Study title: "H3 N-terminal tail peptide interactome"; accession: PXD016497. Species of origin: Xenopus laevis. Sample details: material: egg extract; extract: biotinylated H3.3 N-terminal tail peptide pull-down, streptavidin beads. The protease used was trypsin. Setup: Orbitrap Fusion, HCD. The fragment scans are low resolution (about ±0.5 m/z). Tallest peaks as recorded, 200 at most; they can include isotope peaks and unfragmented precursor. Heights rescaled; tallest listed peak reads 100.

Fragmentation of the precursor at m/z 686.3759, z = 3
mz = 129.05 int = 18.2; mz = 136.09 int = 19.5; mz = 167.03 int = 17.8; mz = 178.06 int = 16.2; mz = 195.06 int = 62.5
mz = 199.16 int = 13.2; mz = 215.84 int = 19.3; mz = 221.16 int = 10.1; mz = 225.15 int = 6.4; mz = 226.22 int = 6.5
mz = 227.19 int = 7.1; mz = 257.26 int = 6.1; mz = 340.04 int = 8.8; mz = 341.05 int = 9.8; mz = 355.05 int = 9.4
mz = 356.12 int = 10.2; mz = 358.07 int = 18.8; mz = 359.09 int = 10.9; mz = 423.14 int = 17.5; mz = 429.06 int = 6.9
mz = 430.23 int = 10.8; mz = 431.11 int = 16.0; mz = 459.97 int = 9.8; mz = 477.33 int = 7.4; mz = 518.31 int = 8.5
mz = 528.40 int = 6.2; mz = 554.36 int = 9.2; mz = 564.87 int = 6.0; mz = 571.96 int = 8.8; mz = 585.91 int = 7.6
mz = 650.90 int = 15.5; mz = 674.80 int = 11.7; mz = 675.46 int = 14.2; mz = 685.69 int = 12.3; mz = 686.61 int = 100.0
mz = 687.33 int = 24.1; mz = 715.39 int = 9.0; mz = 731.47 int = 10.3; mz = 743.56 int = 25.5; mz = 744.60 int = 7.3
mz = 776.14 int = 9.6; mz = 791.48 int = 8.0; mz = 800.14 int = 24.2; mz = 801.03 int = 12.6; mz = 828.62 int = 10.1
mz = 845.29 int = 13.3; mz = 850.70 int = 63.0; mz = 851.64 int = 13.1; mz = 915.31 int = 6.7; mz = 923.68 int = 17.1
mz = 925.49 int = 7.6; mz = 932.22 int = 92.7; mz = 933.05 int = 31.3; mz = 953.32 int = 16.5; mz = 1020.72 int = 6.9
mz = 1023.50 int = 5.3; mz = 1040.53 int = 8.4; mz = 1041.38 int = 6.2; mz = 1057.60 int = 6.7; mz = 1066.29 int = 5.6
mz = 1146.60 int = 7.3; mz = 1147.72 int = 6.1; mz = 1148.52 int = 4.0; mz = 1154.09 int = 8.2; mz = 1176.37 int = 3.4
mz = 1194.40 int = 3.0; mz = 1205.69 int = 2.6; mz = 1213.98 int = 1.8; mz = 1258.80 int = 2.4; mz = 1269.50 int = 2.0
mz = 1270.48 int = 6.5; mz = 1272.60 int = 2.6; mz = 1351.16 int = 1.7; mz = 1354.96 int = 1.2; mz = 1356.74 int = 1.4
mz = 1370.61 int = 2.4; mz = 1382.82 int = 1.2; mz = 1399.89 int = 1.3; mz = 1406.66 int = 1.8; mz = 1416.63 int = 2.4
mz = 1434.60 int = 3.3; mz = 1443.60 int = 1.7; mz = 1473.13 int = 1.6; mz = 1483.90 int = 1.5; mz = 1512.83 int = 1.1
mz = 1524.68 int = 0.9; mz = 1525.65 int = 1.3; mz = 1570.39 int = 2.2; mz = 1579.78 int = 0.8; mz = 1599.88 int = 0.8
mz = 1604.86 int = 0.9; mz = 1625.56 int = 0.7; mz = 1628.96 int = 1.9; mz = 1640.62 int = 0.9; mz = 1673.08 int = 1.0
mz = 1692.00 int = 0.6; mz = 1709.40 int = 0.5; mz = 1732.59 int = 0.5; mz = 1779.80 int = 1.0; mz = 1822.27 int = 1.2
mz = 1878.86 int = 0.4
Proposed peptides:
#1 GHYTIGKEIVDSVLDRVR	99%
Monoisotopic mass: 2056.1065 Da
Precursor mass error: -0.3 ppm
Bond coverage: 8 of 17
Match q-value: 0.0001
Residues the ladder does not order: G1-H2, K7-D11, S12-L14, R16-R18
Interpreted peaks: imm Y at 136.09; a2 at 167.03; b2 at 195.06; y3++ at 215.84; y2-NH3 at 257.26; b3-H2O at 340.04; b3 at 358.07; y7++ at 423.14; y3 at 430.23; a4 at 431.11; y12+++ at 477.33; b5-H2O at 554.36; y11++ or b12++ at 650.90; y12++ at 715.39; y13++ at 743.56; y14++ at 800.14; y15++ at 850.70; y16++ at 932.22; b14 at 1512.83